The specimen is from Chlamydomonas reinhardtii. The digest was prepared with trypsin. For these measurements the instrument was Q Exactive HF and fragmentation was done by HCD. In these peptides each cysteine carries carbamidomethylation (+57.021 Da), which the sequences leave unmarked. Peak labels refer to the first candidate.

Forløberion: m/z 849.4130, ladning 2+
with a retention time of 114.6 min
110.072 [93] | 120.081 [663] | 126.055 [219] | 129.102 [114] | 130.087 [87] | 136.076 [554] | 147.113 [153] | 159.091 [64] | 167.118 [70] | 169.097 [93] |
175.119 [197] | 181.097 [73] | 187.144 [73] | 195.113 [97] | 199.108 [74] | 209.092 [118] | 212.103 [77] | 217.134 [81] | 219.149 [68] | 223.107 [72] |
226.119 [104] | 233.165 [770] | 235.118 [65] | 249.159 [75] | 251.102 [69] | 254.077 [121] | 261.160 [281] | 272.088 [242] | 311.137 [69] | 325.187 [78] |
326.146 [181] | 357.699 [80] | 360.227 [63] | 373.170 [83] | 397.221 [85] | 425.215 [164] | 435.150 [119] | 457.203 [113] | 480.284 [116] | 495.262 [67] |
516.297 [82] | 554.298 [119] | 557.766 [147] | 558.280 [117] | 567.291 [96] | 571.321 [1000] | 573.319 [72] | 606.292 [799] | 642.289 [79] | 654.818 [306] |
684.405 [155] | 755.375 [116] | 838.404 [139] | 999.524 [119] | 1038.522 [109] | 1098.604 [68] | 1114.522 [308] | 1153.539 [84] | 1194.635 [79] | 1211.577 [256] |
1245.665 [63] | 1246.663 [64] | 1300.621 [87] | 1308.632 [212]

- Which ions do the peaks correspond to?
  {"147.113": "y1 +K", "642.289": "y5", "755.375": "y6 +L", "1114.522": "y9 +PFD", "557.766": "y9 2+", "1211.577": "y10 +P", "606.292": "y10 2+", "1308.632": "y11 +P", "654.818": "y11 2+", "261.160": "b2 +FI", "129.102": "y1-H2O", "130.087": "y1-NH3", "1038.522": "b9-H2O", "233.165": "a2", "167.118": "int. PP-CO", "195.113": "int. PP", "120.081": "immonium F", "136.076": "immonium Y"}

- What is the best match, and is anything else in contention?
  FIEPPPFDLATCYK
Confidence: probable, 90%
Also possible: -
Likely also present: NSSYFVEWIPNNVK, charge 2, m/z 848.92; its peaks: y3 360.227, y5 571.321, y6 684.405, y8 999.524, y10 1245.665